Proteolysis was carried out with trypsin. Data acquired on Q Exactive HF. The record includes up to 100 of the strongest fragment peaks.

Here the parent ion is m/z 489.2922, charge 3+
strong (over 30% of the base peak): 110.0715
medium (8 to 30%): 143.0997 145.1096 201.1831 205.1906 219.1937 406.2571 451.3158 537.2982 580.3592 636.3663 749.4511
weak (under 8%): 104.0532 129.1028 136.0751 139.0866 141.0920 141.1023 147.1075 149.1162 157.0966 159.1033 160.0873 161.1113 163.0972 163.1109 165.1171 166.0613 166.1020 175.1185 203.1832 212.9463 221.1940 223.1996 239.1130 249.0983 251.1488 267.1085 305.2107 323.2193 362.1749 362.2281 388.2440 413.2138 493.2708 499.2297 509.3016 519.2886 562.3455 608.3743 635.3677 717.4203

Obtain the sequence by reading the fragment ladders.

In neutral form, the 3+ precursor at m/z 489.2922 has a mass of 1464.855 Da.

Stepping through the y ions from the C-terminus, beginning from water plus a proton (19.018):
y1 451.3158: +432.2980 = K(+304.21)
y2 580.3592: +129.0434 = E
y3 717.4203: +137.0611 = H
The whole peptide (MH+) lies 748.44 above the last y ion, matching a gap, left open

Start at 1.007 (a proton) and follow the b series from the N-terminus:
b1 406.2571: +405.2498 = T with the terminal +304.21
b2 537.2982: +131.0411 = M
b3 636.3663: +99.0681 = V
b4 749.4511: +113.0848 = L/I
Remaining mass between the last b ion and MH+ - H2O: 698.40 = a gap, left open

The peptide assignment is (+304.21)-TMVIHEK(+304.21), for which the calculated mass is 1464.858 Da. These steps cannot tell L from I.

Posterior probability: 0.99
Identified fragments: 104.05 -> immonium M, 110.07 -> immonium H, 239.11 -> HE-28 internal, 249.10 -> HE-18 internal, 251.15 -> IH internal, 267.11 -> HE internal, 305.21 -> whole tag, 406.26 -> b1, 451.32 -> y1, 509.30 -> a2, 519.29 -> b2-18, 537.30 -> b2, 562.35 -> y2-18, 580.36 -> y2, 608.37 -> a3, 636.37 -> b3, 717.42 -> y3, 749.45 -> b4